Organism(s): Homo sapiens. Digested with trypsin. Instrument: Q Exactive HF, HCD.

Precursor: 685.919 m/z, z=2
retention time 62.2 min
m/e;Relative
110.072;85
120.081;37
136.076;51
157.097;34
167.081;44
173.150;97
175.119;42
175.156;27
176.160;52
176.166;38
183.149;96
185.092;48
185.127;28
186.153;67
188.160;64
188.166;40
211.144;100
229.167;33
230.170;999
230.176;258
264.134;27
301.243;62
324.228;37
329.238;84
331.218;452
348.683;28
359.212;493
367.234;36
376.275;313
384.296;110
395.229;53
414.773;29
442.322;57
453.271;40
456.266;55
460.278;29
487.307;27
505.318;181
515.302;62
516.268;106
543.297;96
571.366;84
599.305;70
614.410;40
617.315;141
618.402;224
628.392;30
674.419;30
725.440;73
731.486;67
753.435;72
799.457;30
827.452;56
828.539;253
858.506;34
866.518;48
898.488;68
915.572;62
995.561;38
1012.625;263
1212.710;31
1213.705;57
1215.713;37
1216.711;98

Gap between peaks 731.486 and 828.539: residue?
The peaks are 97.053 apart, matching proline (P) with residue mass 97.053.

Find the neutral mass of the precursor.
Neutral mass: 1369.823 Da; formula: (m/z − 1.00728) × 2.

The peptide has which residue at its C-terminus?
It is lysine (K).

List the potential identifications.
(tmt)-EPSPLLEK(tmt)
Match confidence: secure, 99%

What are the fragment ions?
157.10 int. PS-CO | 167.08 int. PS-H2O | 183.15 int. PL-CO | 185.09 int. PS | 211.14 int. PL | 230.17 intact tag | 324.23 int. PLL | 331.22 a1 | 359.21 b1 | 376.28 y1 | 395.23 int. PSPL | 414.77 y5++ | 453.27 int. PLLE | 456.27 b2 | 487.31 y2-H2O | 505.32 y2 | 515.30 a3 | 543.30 b3 | 618.40 y3 | 725.44 a5 | 731.49 y4 | 753.44 b5 | 828.54 y5 | 866.52 b6 | 915.57 y6 | 995.56 b7 | 1012.63 y7

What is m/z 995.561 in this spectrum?
Ion: b7. m/z: 995.561. Corresponds to the first 7 residues (EPSPLLE), charge 1+.

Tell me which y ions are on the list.
y1, y2, y3, y4, y5, y6 and y7.

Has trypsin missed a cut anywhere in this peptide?
Count: 0.

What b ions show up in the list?
b1, b2, b3, b5, b6 and b7.